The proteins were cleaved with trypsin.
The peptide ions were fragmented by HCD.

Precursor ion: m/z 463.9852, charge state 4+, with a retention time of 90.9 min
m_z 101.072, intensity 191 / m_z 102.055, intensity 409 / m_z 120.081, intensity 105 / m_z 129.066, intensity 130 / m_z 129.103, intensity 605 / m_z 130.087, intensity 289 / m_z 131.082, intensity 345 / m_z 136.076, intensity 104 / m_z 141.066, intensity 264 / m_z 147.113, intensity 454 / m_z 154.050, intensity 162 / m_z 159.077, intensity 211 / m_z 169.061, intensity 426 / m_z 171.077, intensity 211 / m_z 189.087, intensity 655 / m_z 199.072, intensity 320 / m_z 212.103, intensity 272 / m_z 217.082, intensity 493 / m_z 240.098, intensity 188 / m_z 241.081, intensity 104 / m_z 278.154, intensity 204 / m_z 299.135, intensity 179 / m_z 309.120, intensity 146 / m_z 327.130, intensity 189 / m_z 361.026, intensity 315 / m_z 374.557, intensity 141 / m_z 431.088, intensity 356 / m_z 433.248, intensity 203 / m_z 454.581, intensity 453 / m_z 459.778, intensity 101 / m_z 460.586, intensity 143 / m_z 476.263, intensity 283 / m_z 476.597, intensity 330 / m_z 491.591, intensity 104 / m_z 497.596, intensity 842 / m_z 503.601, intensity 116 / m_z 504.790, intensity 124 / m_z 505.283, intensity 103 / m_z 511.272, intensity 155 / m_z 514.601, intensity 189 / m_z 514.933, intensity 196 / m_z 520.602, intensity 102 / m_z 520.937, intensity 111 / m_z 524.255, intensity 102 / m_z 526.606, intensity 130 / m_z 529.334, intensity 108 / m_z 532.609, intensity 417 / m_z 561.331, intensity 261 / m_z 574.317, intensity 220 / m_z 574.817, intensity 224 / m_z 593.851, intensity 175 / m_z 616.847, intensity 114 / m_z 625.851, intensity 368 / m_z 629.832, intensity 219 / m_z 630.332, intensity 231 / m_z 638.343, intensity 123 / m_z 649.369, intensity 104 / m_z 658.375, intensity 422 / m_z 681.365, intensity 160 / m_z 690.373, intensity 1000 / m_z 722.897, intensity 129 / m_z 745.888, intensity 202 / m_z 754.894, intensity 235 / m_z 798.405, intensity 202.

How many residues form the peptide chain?
16 residues.

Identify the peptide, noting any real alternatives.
{"EGASEEEIRLSKM[Oxidation]VMK": "95%"}

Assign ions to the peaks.
102.055 → a1+
129.103 → y1-H2O+
130.087 → y1-NH3+
147.113 → y1+
159.077 → a2+
169.061 → b2-H2O+
240.098 → b3-H2O+
278.154 → y2+
327.130 → b4-H2O+
374.557 → y9+++
460.586 → y11+++
503.601 → y12+++
504.790 → y8++
524.255 → y4+
529.334 → y9-CH4SO++
532.609 → y13+++
561.331 → y9++
593.851 → y10-CH4SO++
616.847 → y10-H2O++
625.851 → y10++
658.375 → y11-CH4SO++
681.365 → y11-H2O++
690.373 → y11++
722.897 → y12-CH4SO++
745.888 → y12-H2O++
754.894 → y12++
798.405 → y13++